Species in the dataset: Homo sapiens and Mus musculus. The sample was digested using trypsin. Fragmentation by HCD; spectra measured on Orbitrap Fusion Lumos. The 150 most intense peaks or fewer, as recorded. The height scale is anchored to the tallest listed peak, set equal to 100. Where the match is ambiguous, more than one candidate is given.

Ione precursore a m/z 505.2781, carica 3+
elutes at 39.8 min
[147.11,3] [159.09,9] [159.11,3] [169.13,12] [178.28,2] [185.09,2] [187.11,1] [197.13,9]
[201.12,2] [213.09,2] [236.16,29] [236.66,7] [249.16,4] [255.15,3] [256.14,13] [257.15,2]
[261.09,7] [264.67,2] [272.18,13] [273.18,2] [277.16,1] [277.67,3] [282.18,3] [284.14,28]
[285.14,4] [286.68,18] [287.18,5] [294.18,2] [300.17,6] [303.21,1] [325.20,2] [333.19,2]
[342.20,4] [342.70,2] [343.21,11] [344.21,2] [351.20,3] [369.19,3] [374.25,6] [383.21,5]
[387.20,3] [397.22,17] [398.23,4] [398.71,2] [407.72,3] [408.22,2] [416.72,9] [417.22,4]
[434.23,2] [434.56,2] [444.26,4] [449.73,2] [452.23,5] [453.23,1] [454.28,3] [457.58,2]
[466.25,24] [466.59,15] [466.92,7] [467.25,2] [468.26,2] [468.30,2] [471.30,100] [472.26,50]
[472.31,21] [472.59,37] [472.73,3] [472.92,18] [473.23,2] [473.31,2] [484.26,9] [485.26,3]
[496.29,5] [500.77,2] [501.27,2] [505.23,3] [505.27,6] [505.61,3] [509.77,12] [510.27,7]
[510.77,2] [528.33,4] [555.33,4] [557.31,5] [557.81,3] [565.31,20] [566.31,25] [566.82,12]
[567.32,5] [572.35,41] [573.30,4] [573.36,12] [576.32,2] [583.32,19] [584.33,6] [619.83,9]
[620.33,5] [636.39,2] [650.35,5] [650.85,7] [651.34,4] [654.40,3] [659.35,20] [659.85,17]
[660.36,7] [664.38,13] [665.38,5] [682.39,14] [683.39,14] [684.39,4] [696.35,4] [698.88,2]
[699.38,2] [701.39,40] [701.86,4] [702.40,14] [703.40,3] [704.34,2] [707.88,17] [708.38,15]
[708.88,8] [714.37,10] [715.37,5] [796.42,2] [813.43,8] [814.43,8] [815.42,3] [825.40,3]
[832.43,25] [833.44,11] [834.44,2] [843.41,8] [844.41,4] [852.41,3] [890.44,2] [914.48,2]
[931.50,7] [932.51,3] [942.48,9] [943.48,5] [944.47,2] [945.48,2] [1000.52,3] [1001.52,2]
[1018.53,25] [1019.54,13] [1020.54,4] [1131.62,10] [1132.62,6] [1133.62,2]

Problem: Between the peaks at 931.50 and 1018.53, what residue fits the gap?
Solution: Delta = 87.03; match: serine (S) (residue mass 87.03).

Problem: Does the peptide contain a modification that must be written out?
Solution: No.

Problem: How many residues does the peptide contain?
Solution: Its length is 13 residues.

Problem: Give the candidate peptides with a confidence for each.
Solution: VPWLSVMETPARK (99%)

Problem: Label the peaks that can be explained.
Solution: [(471.30, "y4"), (472.26, "y12+++"), (572.35, "y5"), (701.39, "y6"), (472.59, "y12+++ isotope"), (236.16, "y4++"), (284.14, "internal PW"), (1018.53, "y9"), (566.31, "y10++"), (832.43, "y7"), (466.25, "y8++"), (472.31, "y4 isotope"), (659.35, "y11++"), (565.31, "b5-H2O"), (583.32, "b5"), (472.92, "y12+++ 2nd isotope"), (286.68, "y5++"), (707.88, "y12++"), (659.85, "y11++ isotope"), (397.22, "internal PWL"), (708.38, "y12++ isotope"), (682.39, "b6"), (702.40, "y6 isotope"), (272.18, "internal WL-CO"), (664.38, "b6-H2O"), (1019.54, "y9 isotope"), (256.14, "internal PW-CO"), (509.77, "y9++"), (573.36, "y5 isotope"), (169.13, "a2"), (566.82, "y10++ isotope"), (833.44, "y7 isotope"), (1131.62, "y10"), (714.37, "internal PWLSVM"), (416.72, "y7++"), (159.09, "W immonium"), (942.48, "b8"), (197.13, "b2"), (484.26, "internal PWLS"), (813.43, "b7"), (708.88, "y12++ 2nd isotope"), (814.43, "b7 isotope"), (660.36, "y11++ 2nd isotope"), (931.50, "y8"), (650.85, "y11-NH3++"), (261.09, "internal ME"), (510.27, "y9++ isotope"), (236.66, "y4++ isotope"), (584.33, "b5 isotope"), (374.25, "y3"), (300.17, "internal WL"), (1132.62, "y10 isotope"), (557.31, "y10-H2O++"), (650.35, "y11-H2O++"), (665.38, "b6-H2O isotope"), (943.48, "b8 isotope"), (287.18, "y5++ isotope"), (567.32, "y10++ 2nd isotope"), (496.29, "b4"), (383.21, "b3"), (715.37, "internal PWLSVM isotope"), (285.14, "internal PW isotope"), (651.34, "y11-NH3++ isotope"), (417.22, "y7++ isotope"), (342.20, "y6-H2O++"), (555.33, "y5-NH3"), (1020.54, "y9 2nd isotope"), (398.23, "internal PWL isotope"), (557.81, "y10-H2O++ isotope"), (147.11, "y1"), (932.51, "y8 isotope"), (454.28, "y4-NH3"), (351.20, "y6++"), (407.72, "y7-H2O++"), (159.11, "internal SV-CO"), (387.20, "internal WLS"), (1000.52, "y9-H2O"), (485.26, "internal PWLS isotope"), (654.40, "a6"), (703.40, "y6 2nd isotope"), (369.19, "internal WLS-H2O"), (277.67, "y5-H2O++"), (500.77, "y9-H2O++"), (834.44, "y7 2nd isotope"), (325.20, "internal PAR"), (699.38, "y12-H2O++ isotope"), (468.30, "a4"), (698.88, "y12-H2O++"), (257.15, "internal PW-CO isotope"), (273.18, "internal WL-CO isotope"), (1001.52, "y9-H2O isotope"), (1133.62, "y10 2nd isotope"), (510.77, "y9++ 2nd isotope"), (201.12, "internal LS"), (501.27, "y9-H2O++ isotope"), (342.70, "y6-H2O++ isotope"), (914.48, "y8-NH3"), (408.22, "y7-H2O++ isotope"), (187.11, "internal SV"), (303.21, "y2")]